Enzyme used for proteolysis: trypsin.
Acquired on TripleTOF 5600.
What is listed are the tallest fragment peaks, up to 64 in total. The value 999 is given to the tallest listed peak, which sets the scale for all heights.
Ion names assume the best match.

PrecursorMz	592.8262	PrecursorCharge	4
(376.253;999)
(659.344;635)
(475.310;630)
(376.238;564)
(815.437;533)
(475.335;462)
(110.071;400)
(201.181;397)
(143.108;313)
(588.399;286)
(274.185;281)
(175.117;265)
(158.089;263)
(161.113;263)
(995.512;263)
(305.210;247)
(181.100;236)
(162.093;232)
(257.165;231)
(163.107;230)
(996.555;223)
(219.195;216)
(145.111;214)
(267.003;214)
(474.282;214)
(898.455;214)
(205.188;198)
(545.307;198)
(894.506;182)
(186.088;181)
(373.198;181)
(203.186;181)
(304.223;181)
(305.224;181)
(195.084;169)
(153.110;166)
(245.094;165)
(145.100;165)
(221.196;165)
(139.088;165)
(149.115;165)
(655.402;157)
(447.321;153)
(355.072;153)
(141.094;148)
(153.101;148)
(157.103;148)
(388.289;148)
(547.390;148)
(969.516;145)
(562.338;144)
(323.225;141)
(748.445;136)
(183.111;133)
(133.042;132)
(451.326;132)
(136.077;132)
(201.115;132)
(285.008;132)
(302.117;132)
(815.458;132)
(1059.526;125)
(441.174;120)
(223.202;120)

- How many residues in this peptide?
  The peptide has 16 residues.

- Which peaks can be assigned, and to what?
  376.25 -> b1, 659.34 -> y6, 475.31 -> b2, 815.44 -> y8, 588.40 -> b3, 274.19 -> y2, 175.12 -> y1, 305.21 -> whole tag, 257.17 -> y2-NH3, 545.31 -> y5, 655.40 -> b6^2, 447.32 -> a2, 748.45 -> b4, 133.04 -> immonium C(cam), 302.12 -> int(PM[+15.9949]G), 1059.53 -> y10

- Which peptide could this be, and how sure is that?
  1. [+304.2054]-AVLC[+57.0215]EK[+304.2054]PM[+15.9949]GVNAAEVR (0.99)

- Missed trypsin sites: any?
  It has none.